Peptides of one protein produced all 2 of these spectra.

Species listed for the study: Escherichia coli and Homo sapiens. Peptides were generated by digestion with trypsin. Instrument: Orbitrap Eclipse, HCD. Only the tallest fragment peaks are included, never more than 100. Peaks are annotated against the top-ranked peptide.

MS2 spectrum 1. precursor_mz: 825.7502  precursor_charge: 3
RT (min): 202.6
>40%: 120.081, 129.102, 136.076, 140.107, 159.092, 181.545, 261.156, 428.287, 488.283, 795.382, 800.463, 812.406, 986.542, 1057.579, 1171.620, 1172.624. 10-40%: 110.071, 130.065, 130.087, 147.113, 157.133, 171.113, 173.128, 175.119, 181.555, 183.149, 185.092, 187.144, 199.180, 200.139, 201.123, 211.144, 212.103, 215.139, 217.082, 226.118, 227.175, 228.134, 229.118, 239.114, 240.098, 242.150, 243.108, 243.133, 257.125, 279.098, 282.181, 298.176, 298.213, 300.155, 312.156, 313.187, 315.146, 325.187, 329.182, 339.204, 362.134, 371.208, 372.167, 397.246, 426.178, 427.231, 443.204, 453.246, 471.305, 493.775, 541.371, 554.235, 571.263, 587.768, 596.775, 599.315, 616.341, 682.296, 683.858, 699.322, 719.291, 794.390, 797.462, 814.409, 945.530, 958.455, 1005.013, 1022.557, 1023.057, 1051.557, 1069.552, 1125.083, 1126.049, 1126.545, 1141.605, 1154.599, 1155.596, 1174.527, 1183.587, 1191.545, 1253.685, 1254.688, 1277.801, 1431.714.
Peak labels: 129.102: y1-H2O, 130.087: y1-NH3, 136.076: immonium Y, 147.113: y1, 159.092: immonium W, 239.114: b2-H2O, 240.098: b2-NH3, 257.125: b2, 261.156: y2, 329.182: internal TLN, 372.167: internal NAW, 426.178: b3-NH3, 427.231: internal K(+56.03)QN, 443.204: b3, 488.283: y4, 493.775: y7^2, 554.235: b4-NH3, 571.263: b4, 599.315: y5-NH3, 616.341: y5, 682.296: b5-NH3, 699.322: b5, 794.390: b6-H2O, 795.382: b6-NH3, 800.463: y6, 812.406: b6, 986.542: y7, 1057.579: y8, 1154.599: y9-NH3, 1155.596: y9-NH3 M+1, 1171.620: y9, 1172.624: y9 M+1, 1174.527: b9-NH3, 1191.545: b9
Proposed sequence: QQWQQLYDTLNAWK(+56.03)QNLNK
ID confidence: probable

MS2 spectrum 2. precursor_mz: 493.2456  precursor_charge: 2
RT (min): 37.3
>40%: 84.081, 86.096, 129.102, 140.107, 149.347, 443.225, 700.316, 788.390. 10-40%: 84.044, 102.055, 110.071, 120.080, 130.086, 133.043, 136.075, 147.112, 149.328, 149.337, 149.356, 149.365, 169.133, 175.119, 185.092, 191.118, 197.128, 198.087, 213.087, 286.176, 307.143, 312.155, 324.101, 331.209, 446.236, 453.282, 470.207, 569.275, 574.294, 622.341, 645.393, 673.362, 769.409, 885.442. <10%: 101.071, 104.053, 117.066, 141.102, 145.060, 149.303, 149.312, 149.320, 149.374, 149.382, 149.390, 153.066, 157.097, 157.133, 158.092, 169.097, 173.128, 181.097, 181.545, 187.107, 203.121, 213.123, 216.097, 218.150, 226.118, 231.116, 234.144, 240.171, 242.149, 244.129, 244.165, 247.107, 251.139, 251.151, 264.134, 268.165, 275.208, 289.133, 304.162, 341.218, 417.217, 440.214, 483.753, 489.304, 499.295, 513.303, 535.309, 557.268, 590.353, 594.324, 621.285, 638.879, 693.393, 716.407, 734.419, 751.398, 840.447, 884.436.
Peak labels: 84.081: immonium K-NH3, 104.053: immonium M, 129.102: y1-H2O, 130.086: y1-NH3, 133.043: immonium C(cam), 136.075: immonium Y, 147.112: y1, 268.165: b2-H2O, 286.176: b2, 289.133: y2-H2O, 307.143: y2, 417.217: b3, 470.207: y3, 569.275: y4, 700.316: y5, 884.436: y6
Proposed sequence: TK(+56.03)MVYC(+57.02)K
ID confidence: probable

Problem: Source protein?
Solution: Eukaryotic translation initiation factor 3 subunit M (EIF3M, Q7L2H7, Homo sapiens).

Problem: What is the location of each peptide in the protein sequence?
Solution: TKMVYCK (318-324), QQWQQLYDTLNAWKQNLNK (345-363).

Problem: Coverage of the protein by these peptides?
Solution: 26 of its 374 residues (7%).